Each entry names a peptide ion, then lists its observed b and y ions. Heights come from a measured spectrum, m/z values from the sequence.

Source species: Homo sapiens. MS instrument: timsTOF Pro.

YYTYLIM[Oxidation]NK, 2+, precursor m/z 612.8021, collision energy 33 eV
408.191, 100 y3
428.182, 61 b3
521.275, 71 y4
634.359, 67 y5
797.423, 78 y6
898.470, 80 y7
1061.534, 66 y8

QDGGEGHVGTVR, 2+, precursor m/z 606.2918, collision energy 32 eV
432.257, 63 y4
531.325, 100 y5
725.405, 76 y7
780.327, 75 b8
938.396, 70 b10
968.491, 38 y10
1083.518, 60 y11

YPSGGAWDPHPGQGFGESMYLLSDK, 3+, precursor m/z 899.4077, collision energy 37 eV
349.172, 100 y3
462.256, 60 y4
533.235, 76 b6
719.315, 53 b7
814.885, 62 y15++
834.342, 100 b8
931.941, 82 y17++
956.476, 71 y8
1068.453, 21 b10
1117.984, 84 b21++
1118.012, 66 y20++
1142.540, 38 y10
1218.550, 55 y23++

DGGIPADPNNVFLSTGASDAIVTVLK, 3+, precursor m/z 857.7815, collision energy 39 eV
230.077, 100 b3
343.161, 8 b4
559.381, 56 y5
626.278, 51 b7
672.465, 33 y6
743.503, 41 y7
858.529, 33 y8
945.562, 47 y9
951.417, 59 b10
973.533, 60 y19++
1016.599, 47 y10
1050.485, 30 b11
1073.620, 39 y11
1115.092, 55 y22++
1174.668, 30 y12
1197.553, 45 b12
1261.700, 50 y13
1374.784, 54 y14

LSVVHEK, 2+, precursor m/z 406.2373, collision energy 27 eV
276.155, 60 y2
413.214, 44 y3
512.283, 30 y4
611.351, 31 y5
698.383, 100 y6

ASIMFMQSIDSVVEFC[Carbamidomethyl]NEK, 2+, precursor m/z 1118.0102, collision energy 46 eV
550.229, 55 y4
550.269, 67 b5
681.310, 58 b6
697.297, 63 y5
809.368, 100 b7
826.340, 91 y6
896.400, 55 b8
925.408, 85 y7
1009.485, 41 b9
1024.477, 47 y8
1111.509, 58 y9
1124.511, 14 b10
1211.543, 58 b11
1226.536, 39 y10
1339.620, 42 y11
1538.723, 27 b14

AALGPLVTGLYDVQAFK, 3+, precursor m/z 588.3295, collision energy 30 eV
365.218, 71 y3
493.277, 55 y4
523.324, 73 b6
592.345, 100 y5
707.372, 51 y6
723.440, 58 b8
780.461, 47 b9
810.953, 91 y15++
870.436, 50 y7
893.545, 61 b10
983.520, 36 y8
1040.541, 64 y9
1141.589, 73 y10

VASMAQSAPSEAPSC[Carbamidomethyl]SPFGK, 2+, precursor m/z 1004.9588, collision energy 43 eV
448.255, 56 y4
460.222, 48 b5
535.287, 55 y5
588.281, 77 b6
675.313, 30 b7
746.350, 40 b8
782.350, 45 y7
879.403, 7 y8
930.435, 61 b10
950.440, 93 y9
1130.515, 18 b12
1263.567, 100 y12
1334.604, 32 y13
1421.637, 35 y14

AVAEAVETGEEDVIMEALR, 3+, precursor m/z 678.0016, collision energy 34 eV
288.203, 51 y2
359.240, 45 y3
371.193, 59 b4
442.230, 28 b5
488.283, 32 y4
541.298, 82 b6
619.323, 69 y5
670.341, 40 b7
732.407, 100 y6
771.388, 27 b8
828.410, 42 b9
831.476, 38 y7
946.503, 58 y8
957.452, 26 b10
1075.545, 68 y9
1086.495, 43 b11
1201.522, 32 b12
1261.609, 32 y11

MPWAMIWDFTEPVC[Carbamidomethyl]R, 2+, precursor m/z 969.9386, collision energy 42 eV
415.180, 35 b3
486.217, 85 b4
531.271, 41 y4
617.257, 79 b5
660.313, 100 y5
730.341, 65 b6
761.361, 43 y6
908.429, 34 y7
916.421, 33 b7
1023.456, 44 y8
1031.448, 56 b8
1178.516, 42 b9
1209.536, 67 y9
1322.620, 23 y10
1408.606, 50 b11
1453.660, 9 y11
1524.697, 48 y12

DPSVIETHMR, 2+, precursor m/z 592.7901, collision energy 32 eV
544.266, 46 y4
673.309, 62 y5
786.393, 100 y6
885.461, 55 y7
972.493, 55 y8

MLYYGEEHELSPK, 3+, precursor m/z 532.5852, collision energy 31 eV
244.166, 42 y2
331.198, 61 y3
444.282, 13 y4
513.249, 82 y9++
573.324, 51 y5
594.780, 47 y10++
628.280, 81 b5
710.383, 46 y6
725.321, 22 b12++
757.323, 15 b6
839.426, 100 y7
1025.490, 47 y9
1188.553, 31 y10

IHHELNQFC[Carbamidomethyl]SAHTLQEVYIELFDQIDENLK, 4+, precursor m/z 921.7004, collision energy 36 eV
374.240, 47 y3
503.282, 12 y4
517.252, 24 b4
617.819, 42 y10++
618.309, 45 y5
630.336, 44 b5
731.393, 20 y6
737.836, 44 b12++
738.883, 37 y12++
820.414, 61 y13++
844.902, 47 b14++
859.452, 37 y7
872.437, 37 b7
908.931, 49 b15++
973.452, 44 b16++
974.479, 27 y8
1022.987, 100 b17++
1104.518, 38 b18++
1121.547, 60 y9
1161.060, 38 b19++
1225.582, 38 b20++
1234.631, 24 y10
1282.124, 28 b21++
1355.658, 34 b22++
1363.674, 27 y11
1476.758, 16 y12

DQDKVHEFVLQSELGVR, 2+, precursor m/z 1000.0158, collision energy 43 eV
487.215, 36 b4
660.367, 21 y6
723.342, 52 b6
788.426, 32 y7
852.385, 43 b7
901.510, 58 y8
999.453, 100 b8
1000.579, 19 y9
1147.647, 40 y10
1211.605, 41 b10
1276.690, 30 y11
1339.664, 52 b11
1413.749, 60 y12